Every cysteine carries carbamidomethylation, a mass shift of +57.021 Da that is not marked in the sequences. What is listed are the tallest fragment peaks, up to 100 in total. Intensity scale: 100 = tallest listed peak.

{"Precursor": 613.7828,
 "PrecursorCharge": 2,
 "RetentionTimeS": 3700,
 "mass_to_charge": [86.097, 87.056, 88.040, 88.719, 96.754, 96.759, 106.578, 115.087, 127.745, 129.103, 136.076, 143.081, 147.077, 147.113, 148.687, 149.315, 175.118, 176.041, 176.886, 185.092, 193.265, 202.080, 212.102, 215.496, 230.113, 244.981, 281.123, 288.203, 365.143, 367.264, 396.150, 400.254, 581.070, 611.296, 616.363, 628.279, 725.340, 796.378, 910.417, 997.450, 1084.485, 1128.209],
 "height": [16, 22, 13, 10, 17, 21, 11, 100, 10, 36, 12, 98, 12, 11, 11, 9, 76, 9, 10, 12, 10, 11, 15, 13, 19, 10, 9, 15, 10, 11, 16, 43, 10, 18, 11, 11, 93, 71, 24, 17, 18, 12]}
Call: AASSNANCYLR
Match confidence: almost certain, 99%
Elemental formula: C49H79N17O18S
Mass error: +0.1 ppm
Intensity explained: 64%
Stretches of unproven order: C8-Y9
Identified fragments:
86.097  imm. L/I
87.056  imm. N
115.087  a2
136.076  imm. Y
143.081  b2
175.118  y1
202.080  internal SN
212.102  b3-H2O
230.113  b3
288.203  y2
611.296  y4
725.340  y5
796.378  y6
910.417  y7
997.450  y8
1084.485  y9

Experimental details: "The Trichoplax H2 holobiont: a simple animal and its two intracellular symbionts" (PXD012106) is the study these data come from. The sample was taken from Trichoplax sp. H2. Experimental condition: material: whole animals. Digested with trypsin. MS/MS on Q Exactive, fragmentation by HCD.